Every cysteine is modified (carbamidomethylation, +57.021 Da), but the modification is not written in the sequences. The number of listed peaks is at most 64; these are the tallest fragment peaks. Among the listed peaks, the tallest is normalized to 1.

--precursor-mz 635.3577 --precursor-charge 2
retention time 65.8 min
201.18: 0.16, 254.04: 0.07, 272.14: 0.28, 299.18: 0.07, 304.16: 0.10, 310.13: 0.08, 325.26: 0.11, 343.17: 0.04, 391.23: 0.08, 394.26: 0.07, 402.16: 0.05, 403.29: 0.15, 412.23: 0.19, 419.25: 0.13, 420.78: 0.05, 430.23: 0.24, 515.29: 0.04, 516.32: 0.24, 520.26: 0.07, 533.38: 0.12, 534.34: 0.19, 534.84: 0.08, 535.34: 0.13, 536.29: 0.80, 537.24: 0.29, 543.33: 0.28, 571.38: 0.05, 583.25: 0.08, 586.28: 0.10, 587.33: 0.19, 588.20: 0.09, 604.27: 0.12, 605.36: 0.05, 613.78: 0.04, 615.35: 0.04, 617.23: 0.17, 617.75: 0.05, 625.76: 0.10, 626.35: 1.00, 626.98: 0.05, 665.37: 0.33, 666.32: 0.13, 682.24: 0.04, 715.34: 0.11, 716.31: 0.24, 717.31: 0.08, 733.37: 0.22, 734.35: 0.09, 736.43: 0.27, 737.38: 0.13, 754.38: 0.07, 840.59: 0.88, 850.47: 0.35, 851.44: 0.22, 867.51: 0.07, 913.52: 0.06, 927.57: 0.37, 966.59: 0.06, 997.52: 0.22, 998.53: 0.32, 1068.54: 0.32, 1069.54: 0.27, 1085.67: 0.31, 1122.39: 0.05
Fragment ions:
- 626.35: precursor-H2O^2
- 840.59: y7
- 927.57: y8
- 850.47: b9-NH3
- 1068.54: y10-NH3
- 998.53: y9
- 1085.67: y10
- 543.33: y10^2
- 272.14: b3
- 1069.54: y10-NH3 M+1
- 736.43: b8-H2O
- 516.32: y4
- 430.23: b5
- 851.44: b9-NH3 M+1
- 412.23: b5-H2O
- 534.34: y10-H2O^2
- 403.29: y3
- 325.26: b4-H2O
- 304.16: y2
- 754.38: b8
- 254.04: b3-H2O
- 867.51: b9
- 966.59: b10
- 402.16: a5
- 420.78: y7^2
- 343.17: b4
- 615.35: y5
Assignment: ALSASPQVLVER, probability 99%
Chemical formula: C55H96N16O18; Theoretical neutral mass: 1268.7089 Da; Precursor error: -6.3 ppm; Intensity explained: 57%; From protein: Carbamoyl-phosphate synthase (glutamine-hydrolyzing) (AB1Y20_015083, A0AB34JXG6); Species: Prymnesium parvum; Order not fixed by the main ion series: A1-L2, P6-Q7, E11-R12

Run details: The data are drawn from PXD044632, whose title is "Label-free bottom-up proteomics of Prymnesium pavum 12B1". Organism of origin: Prymnesium parvum. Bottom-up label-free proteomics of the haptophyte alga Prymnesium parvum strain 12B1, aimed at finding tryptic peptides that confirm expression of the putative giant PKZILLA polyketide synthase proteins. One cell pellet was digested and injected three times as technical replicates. Peptides were produced with trypsin as the protease. Mass spectrometer Orbitrap Fusion, fragmentation CID. Expect fragment mass errors of up to 0.5 m/z.